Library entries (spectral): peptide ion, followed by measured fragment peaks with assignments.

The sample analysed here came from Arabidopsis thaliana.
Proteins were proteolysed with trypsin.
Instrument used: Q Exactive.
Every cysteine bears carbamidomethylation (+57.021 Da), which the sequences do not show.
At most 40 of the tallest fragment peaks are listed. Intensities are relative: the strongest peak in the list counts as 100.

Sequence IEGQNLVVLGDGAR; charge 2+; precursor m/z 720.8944
-----
101.071, 11 = Q immonium
102.055, 3 = E immonium
110.072, 18
120.081, 35
129.102, 43
130.086, 3
136.076, 38
147.113, 11
158.093, 11 = y1-NH3
159.092, 10
169.061, 7
175.119, 49 = y1
185.128, 2
186.087, 20 = internal-GQ
187.144, 15
200.140, 3 = internal-NL-CO
215.140, 54 = a2
228.134, 9 = internal-NL
229.100, 15
234.146, 3
243.134, 39 = b2
283.105, 3
284.196, 9
297.118, 6 = internal-EGQ-H2O
300.128, 10 = internal-GQN
303.178, 100 = y3
315.131, 5 = internal-EGQ
327.204, 3 = internal-NLV
475.226, 42 = y5
524.252, 6 = b5-H2O
525.233, 13 = b5-NH3
542.254, 2 = b5
588.309, 44 = y6
687.379, 96 = y7
786.447, 94 = y8
899.532, 30 = y9
1013.575, 40 = y10
1067.528, 13
1098.483, 6
1198.658, 32 = y12
-----
Reliability: 99%